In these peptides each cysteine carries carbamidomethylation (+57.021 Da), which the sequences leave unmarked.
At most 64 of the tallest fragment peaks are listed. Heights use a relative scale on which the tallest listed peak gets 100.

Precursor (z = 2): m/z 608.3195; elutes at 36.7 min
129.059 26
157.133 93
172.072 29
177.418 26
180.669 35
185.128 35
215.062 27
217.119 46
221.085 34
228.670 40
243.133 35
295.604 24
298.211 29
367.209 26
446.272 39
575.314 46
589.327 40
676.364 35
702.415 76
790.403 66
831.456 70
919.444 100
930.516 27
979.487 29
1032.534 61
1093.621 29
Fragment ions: 589.327 is y(5)+ | 702.415 is y(6)+ | 831.456 is y(7)+ | 930.516 is y(8)+ | 172.072 is b(2)+
Leading candidate: GNNVEITEALR (99%)
PTMs: none
Molecular formula: C50H86N16O19
Theoretical neutral mass: 1214.6255 Da
Mass error: -0.9 ppm
Matched intensity: 22%
Measured neutral mass: 1214.624 Da
Cleavage: one end was not made by the enzyme
Residues whose order the peaks leave open: G1-N2, T7-R11

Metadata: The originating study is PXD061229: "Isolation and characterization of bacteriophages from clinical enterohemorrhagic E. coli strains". Sample details: organism: Escherichia phage; strain: phi346; material: CsCl-purified phage particles; shiga toxin gene: stx2a present. Cleaved with trypsin. MS2 spectra: HCD, acquired on Orbitrap Fusion Lumos.